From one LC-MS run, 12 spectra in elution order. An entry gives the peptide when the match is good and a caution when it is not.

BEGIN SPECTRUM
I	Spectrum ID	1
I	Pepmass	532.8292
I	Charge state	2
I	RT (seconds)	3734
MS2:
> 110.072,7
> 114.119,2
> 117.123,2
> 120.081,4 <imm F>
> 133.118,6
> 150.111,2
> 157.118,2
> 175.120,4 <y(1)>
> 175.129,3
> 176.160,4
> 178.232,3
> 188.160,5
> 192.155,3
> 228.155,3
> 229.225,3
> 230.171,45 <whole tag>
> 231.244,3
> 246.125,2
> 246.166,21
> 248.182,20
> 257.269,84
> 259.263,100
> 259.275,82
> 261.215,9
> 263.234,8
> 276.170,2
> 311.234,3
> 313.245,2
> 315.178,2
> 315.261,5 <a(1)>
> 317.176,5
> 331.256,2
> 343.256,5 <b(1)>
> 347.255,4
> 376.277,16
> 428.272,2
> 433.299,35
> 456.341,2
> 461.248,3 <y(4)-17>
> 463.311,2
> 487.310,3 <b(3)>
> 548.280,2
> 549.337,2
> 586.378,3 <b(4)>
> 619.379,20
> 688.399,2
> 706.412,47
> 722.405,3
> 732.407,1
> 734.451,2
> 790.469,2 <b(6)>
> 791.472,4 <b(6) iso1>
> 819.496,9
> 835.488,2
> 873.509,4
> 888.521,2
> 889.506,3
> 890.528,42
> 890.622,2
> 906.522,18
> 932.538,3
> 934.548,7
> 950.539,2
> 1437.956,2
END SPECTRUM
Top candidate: [TMT6plex]-LGSVFGVR via the M+1 peak
Estimated confidence: 65%

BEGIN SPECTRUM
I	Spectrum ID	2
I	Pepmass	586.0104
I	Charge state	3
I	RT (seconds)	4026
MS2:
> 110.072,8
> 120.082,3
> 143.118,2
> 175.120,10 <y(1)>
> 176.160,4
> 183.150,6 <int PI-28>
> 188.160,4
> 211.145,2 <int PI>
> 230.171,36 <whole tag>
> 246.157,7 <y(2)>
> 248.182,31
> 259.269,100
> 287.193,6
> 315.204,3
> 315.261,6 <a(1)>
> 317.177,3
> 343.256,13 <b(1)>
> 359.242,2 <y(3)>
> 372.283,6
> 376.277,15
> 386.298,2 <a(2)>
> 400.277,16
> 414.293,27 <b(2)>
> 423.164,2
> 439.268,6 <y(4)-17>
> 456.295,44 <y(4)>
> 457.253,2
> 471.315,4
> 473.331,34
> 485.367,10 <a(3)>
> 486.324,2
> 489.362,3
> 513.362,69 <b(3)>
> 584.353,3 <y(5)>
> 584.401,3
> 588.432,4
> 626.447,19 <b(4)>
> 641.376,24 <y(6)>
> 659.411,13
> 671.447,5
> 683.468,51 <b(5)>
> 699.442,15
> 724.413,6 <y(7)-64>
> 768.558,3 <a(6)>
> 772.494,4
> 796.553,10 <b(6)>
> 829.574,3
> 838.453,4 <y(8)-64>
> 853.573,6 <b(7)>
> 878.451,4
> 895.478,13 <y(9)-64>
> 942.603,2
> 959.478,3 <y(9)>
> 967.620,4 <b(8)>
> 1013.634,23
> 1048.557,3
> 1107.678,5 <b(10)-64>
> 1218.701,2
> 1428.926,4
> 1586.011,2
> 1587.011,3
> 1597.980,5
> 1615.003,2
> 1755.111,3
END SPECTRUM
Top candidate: [TMT6plex]-IAVIGLGNM[Oxidation]GQPIAR via the M+1 peak
Estimated confidence: 99%

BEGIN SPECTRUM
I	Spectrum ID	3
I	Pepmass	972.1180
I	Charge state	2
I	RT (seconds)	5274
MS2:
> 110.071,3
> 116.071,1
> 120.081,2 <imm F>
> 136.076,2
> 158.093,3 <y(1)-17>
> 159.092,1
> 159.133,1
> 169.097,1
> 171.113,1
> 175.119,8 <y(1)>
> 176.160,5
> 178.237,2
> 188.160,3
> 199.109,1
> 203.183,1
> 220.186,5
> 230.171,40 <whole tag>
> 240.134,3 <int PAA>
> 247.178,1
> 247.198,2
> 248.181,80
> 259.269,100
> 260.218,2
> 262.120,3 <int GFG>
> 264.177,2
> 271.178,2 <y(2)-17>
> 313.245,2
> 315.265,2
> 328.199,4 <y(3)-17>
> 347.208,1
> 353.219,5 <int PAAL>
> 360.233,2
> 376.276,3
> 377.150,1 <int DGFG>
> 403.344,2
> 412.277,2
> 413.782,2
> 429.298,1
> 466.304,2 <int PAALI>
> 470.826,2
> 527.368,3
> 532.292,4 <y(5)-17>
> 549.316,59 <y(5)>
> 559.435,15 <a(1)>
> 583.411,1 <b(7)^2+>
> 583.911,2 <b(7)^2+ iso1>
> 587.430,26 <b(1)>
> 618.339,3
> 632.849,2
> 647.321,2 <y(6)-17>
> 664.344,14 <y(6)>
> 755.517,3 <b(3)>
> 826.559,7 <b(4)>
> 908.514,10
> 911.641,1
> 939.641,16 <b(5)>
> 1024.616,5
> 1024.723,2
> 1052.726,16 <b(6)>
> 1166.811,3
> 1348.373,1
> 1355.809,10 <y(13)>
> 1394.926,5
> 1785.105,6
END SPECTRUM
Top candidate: [TMT6plex]-K[TMT6plex]PAALIILDGFGLR via the M+1 peak
Estimated confidence: 99%

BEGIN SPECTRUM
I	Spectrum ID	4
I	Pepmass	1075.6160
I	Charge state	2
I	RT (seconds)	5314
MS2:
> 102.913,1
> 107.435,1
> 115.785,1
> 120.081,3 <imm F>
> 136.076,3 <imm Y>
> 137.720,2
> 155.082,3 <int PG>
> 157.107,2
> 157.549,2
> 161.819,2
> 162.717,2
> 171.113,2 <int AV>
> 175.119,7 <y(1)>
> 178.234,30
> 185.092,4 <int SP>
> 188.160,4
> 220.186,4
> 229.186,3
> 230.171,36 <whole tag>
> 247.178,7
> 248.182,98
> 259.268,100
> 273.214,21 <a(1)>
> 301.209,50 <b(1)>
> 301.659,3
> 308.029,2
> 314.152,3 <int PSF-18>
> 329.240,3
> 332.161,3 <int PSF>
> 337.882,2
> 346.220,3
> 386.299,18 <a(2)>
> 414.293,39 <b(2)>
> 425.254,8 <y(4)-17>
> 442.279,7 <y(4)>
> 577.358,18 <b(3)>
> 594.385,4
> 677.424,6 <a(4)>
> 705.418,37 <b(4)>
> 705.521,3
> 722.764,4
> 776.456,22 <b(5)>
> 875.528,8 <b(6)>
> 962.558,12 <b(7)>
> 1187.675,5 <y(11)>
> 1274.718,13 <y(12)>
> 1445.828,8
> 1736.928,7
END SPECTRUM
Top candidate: [TMT6plex]-AIYQAVSPSFLTVTPGIR via the M+1 peak
Estimated confidence: 99%

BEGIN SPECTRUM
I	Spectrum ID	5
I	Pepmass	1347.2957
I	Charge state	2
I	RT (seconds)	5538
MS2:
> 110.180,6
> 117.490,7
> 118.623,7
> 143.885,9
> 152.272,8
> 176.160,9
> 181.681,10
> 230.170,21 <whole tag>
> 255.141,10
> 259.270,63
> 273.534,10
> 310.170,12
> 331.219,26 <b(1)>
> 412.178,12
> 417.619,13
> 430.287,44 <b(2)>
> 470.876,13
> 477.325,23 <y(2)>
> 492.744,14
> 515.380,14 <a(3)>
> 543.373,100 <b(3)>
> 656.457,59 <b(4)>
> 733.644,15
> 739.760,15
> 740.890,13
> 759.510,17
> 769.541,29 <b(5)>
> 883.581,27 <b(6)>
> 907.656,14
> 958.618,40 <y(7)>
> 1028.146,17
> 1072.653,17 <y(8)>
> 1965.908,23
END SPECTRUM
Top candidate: [TMT6plex]-TVLILNFPAEGHVNPTLGITK[TMT6plex] via the M+1 peak
Estimated confidence: 90%

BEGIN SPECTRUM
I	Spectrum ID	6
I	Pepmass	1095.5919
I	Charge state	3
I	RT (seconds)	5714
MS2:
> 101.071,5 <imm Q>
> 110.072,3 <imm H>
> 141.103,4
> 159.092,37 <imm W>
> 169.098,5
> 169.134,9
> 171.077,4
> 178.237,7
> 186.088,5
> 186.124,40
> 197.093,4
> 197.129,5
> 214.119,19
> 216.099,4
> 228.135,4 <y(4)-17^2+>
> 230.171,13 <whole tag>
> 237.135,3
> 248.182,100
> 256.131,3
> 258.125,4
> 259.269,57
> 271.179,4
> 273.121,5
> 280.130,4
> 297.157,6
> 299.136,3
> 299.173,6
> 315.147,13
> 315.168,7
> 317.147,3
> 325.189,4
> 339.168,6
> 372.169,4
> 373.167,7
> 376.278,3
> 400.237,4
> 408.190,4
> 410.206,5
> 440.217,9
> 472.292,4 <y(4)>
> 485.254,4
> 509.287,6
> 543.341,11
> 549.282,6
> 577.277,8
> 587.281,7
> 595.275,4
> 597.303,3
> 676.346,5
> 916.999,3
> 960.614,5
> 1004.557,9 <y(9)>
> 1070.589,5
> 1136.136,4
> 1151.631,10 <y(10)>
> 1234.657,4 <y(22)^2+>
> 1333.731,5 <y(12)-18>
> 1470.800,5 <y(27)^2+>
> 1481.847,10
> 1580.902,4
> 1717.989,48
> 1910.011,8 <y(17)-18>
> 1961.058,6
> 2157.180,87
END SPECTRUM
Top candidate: [TMT6plex]-NVTSQGIGAWIPVQDHVTFGFQLSSLPR via the M+1 peak
Estimated confidence: 50%

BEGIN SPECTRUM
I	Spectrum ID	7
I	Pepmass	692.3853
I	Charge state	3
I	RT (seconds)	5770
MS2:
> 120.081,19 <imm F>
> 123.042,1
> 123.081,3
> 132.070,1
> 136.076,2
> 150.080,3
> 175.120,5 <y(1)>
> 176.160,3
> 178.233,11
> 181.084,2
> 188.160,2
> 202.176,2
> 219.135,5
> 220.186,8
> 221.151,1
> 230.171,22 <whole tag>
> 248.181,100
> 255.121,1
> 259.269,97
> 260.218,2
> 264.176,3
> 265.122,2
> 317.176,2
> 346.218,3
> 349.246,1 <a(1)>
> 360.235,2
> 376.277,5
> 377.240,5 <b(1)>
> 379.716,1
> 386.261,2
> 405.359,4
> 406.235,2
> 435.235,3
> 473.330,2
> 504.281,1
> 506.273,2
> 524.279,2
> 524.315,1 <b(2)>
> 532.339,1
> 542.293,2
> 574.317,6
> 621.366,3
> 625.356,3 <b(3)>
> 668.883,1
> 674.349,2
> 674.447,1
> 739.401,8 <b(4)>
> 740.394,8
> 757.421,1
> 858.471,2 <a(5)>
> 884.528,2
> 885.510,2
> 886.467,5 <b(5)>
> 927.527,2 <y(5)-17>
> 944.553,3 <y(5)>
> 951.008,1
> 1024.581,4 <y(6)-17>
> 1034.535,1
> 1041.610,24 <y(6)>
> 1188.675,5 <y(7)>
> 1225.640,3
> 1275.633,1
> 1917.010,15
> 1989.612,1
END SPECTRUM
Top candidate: [TMT6plex]-FFTNFFPPK[TMT6plex]WER via the M+1 peak
Estimated confidence: 99%

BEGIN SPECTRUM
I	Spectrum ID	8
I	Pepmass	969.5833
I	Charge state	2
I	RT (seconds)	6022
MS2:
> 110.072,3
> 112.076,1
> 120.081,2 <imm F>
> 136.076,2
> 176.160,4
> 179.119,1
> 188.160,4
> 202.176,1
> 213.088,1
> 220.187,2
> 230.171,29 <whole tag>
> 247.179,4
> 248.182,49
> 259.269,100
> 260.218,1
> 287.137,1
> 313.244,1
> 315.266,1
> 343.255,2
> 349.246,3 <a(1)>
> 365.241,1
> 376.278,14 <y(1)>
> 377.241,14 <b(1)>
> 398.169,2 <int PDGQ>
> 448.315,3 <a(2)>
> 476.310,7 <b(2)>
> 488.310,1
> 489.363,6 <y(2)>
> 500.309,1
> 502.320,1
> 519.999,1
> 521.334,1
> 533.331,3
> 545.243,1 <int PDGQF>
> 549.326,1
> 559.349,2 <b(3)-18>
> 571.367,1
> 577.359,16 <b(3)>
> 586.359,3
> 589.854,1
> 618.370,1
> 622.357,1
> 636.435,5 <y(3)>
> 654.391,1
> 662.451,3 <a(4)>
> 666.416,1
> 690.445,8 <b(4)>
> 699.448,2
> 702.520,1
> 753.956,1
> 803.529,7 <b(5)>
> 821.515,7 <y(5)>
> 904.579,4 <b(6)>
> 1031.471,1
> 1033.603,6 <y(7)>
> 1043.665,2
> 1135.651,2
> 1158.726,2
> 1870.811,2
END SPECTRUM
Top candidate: [TMT6plex]-FVTLLTPDGQFLK[TMT6plex] via the M+1 peak
Estimated confidence: 99%

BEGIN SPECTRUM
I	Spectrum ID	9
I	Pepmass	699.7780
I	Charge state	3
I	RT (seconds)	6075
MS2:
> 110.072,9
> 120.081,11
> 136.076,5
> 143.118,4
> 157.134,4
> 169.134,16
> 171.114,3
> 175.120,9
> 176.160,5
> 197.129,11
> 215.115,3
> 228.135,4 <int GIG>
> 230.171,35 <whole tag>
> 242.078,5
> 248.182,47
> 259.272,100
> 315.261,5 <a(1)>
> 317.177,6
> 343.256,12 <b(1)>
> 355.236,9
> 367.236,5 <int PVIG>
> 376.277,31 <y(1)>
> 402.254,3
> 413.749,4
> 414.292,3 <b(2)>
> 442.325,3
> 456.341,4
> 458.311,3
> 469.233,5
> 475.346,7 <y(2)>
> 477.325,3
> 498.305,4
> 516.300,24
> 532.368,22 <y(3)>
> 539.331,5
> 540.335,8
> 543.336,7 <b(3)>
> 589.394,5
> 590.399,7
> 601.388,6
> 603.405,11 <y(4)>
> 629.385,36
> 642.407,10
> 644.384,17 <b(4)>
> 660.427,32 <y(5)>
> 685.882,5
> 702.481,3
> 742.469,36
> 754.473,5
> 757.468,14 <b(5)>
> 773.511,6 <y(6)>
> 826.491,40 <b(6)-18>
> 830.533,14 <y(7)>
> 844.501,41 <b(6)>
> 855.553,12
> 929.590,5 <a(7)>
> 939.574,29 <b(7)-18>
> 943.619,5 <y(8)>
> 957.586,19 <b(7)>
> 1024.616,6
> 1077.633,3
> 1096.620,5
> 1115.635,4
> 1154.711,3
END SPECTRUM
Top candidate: [TMT6plex]-IAETLSIPVIGIGAGVK[TMT6plex] via the M+1 peak
Estimated confidence: 99%

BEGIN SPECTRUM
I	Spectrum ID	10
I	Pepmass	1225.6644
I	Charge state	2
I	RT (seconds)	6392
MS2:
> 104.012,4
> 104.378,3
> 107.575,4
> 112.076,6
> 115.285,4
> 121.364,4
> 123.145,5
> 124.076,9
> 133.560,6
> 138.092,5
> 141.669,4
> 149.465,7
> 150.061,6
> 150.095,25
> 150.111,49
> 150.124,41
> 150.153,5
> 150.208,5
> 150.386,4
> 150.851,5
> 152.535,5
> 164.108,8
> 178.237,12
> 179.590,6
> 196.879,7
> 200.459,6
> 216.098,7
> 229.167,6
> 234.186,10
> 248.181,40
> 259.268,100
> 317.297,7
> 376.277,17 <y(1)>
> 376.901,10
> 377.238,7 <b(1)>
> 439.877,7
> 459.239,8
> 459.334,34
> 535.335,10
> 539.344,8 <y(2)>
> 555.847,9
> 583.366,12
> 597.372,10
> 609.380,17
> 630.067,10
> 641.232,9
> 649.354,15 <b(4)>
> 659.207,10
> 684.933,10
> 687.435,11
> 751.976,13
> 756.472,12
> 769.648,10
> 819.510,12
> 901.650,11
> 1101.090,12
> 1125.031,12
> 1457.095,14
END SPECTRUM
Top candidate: [TMT6plex]-FNTGISQLM[Oxidation]VFINEAYK[TMT6plex] via the M+1 peak
Estimated confidence: 45%

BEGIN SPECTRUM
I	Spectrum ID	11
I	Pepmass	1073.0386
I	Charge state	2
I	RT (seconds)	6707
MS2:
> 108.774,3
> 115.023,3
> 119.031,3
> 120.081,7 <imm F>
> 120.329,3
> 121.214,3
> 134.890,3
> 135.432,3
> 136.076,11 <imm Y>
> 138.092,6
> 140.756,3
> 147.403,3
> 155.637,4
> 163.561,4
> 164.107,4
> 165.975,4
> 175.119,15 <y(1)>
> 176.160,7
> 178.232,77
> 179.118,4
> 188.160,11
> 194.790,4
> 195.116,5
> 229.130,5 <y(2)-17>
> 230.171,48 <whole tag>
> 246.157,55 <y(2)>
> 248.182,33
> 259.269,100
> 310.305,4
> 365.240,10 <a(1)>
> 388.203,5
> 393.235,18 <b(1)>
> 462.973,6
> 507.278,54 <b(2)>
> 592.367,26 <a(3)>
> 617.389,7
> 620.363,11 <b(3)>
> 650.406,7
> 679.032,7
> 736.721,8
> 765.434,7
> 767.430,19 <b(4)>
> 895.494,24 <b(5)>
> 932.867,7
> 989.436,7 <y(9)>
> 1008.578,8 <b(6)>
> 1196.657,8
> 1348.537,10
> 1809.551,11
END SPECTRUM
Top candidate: [TMT6plex]-YNIFQLFSTYYGGDAR via the M+1 peak
Estimated confidence: 99%

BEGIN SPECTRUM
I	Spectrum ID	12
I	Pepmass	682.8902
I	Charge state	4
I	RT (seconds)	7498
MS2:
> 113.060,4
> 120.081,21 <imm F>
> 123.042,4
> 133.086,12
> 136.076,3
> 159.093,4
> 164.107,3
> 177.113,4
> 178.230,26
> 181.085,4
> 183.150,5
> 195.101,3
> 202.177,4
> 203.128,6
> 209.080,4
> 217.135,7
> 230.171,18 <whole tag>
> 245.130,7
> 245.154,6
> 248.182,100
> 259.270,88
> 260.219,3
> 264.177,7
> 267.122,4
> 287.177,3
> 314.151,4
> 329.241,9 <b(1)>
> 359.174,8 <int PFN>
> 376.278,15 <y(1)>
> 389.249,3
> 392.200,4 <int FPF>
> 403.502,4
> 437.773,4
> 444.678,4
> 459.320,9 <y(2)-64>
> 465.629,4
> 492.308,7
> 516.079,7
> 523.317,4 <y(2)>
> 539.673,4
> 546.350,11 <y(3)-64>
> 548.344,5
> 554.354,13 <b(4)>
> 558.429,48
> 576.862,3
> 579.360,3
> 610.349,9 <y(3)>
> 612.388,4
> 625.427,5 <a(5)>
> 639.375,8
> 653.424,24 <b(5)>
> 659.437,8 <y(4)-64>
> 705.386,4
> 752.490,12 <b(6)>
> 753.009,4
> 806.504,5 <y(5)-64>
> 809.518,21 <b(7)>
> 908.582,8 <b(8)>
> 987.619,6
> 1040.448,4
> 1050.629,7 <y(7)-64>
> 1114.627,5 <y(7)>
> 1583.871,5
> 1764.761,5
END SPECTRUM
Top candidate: [TMT6plex]-VPAGVVGVISPFNFPFFLSM[Oxidation]K[TMT6plex] via the M+1 peak
Estimated confidence: 95%

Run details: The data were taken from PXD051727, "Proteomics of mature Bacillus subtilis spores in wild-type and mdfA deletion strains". Sample origin: Bacillus subtilis PY79. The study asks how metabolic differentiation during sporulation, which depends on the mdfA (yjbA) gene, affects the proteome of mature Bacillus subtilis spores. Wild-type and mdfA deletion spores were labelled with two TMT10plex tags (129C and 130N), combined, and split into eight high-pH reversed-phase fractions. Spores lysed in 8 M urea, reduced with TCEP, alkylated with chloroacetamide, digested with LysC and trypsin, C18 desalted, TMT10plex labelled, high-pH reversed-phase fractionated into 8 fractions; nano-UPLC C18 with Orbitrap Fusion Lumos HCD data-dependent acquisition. The proteins had been digested by trypsin.